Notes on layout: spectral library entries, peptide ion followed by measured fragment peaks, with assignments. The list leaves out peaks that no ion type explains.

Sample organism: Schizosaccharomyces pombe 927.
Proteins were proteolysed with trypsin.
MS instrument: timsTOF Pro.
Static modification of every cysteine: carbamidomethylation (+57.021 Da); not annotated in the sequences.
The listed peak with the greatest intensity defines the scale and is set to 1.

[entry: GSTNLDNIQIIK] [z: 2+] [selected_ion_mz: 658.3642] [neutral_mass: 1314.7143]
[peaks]
373.281(0.09) (y3)
456.205(0.06) (b5-NH3)
456.246(0.08) (LDNI internal)
470.285(0.05) (y8-NH3(2+))
471.219(0.11) (DNIQ internal)
501.340(0.28) (y4)
570.259(0.04) (b6-H2O)
614.426(0.12) (y5)
684.298(0.07) (b7-H2O)
728.458(0.20) (y6)
798.360(0.06) (b8-NH3)
843.494(1.00) (y7)
956.574(0.27) (y8)
1070.611(0.05) (y9)
How sure: 0.99

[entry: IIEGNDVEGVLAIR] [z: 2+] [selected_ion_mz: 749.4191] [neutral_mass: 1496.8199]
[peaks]
227.173(0.23) (b2)
414.201(0.07) (IEGN internal)
472.324(0.46) (y4)
562.811(0.08) (y11-H2O(2+))
571.391(0.17) (y5)
625.283(0.07) (b6-NH3)
628.413(0.47) (y6)
636.334(0.10) (y12(2+))
636.836(0.12) (y12(2+) M+1)
739.452(0.10) (y7-H2O)
757.460(0.94) (y7)
856.527(1.00) (y8)
971.556(0.20) (y9)
1142.621(0.41) (y11)
1271.661(0.39) (y12)
1366.718(0.16) (y13-H2O)
How sure: 0.99